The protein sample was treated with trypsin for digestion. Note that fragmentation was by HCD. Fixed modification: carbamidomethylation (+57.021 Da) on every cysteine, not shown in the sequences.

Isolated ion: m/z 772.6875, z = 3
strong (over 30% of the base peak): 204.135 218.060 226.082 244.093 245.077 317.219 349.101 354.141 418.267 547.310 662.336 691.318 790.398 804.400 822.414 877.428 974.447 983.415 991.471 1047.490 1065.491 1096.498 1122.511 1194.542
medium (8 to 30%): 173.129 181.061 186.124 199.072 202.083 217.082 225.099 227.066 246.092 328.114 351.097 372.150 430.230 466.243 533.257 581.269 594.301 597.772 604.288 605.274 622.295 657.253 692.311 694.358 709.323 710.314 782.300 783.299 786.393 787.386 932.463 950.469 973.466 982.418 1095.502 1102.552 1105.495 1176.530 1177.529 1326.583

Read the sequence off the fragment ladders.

The uncharged mass of the precursor at m/z 772.6875 (3+) is 2315.041 Da.

y series (read from the C-terminus; start 19.018, water plus a proton):
y2 204.135: +185.117 = a gap that could be G + K
y3 317.219: +113.084 = L/I
y4 418.267: +101.048 = T
y5 547.310: +129.043 = E
y6 662.336: +115.026 = D
y7 790.398: +128.062 = Q
y8 877.428: +87.030 = S
y9 991.471: +114.043 = N
y10 1122.511: +131.040 = M
Mass difference, last y ion to MH+: 1193.54 = an unresolved gap

b ladder from the N-terminus, baseline proton = 1.007:
b2 244.093: +243.086 = a gap that could be D + Q, or E + N, or G + W
b3 372.150: +128.057 = Q
b5 622.295: +250.145 = a gap that could be H + L/I
b6 709.323: +87.028 = S
b7 822.414: +113.091 = L/I
b8 950.469: +128.055 = Q
b9 1065.491: +115.022 = D
b10 1194.542: +129.051 = E

Partial sequence: [gap 243.086]Q[gap 250.145]SLQDEMNSQDETL[gap 185.117]. Each L may be isoleucine.

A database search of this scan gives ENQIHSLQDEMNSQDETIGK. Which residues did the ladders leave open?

243.086: EN, 243.086 by calculation
250.145: IH, 250.143 by calculation
185.117: GK, 185.116 by calculation
Whole peptide: calculated 2315.034 Da, measured 2315.041.

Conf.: 0.99
Marked peaks: 186.124 = y2-H2O, 202.083 = int(NS), 204.135 = y2, 217.082 = int(DE-CO), 225.099 = int(HS), 226.082 = b2-H2O, 227.066 = b2-NH3, 244.093 = b2, 245.077 = int(DE), 246.092 = int(MN), 317.219 = y3, 354.141 = b3-H2O, 372.150 = b3, 418.267 = y4, 466.243 = int(QIHS), 533.257 = b9++, 547.310 = y5, 594.301 = a5, 597.772 = b10++, 604.288 = b5-H2O, 605.274 = b5-NH3, 622.295 = b5, 662.336 = y6, 691.318 = b6-H2O, 709.323 = b6, 790.398 = y7, 804.400 = b7-H2O, 822.414 = b7, 877.428 = y8, 932.463 = b8-H2O, 950.469 = b8, 973.466 = y9-H2O, 974.447 = y9-NH3, 991.471 = y9, 1047.490 = b9-H2O, 1065.491 = b9, 1122.511 = y10, 1176.530 = b10-H2O, 1177.529 = b10-H2O isotope, 1194.542 = b10
Looks chimeric with: CGMVLSLSCGDSEK, 2+, precursor 771.83. Ions: 218.060 = b2, 349.101 = b3, 782.300 = y7, 982.418 = y9, 1095.502 = y10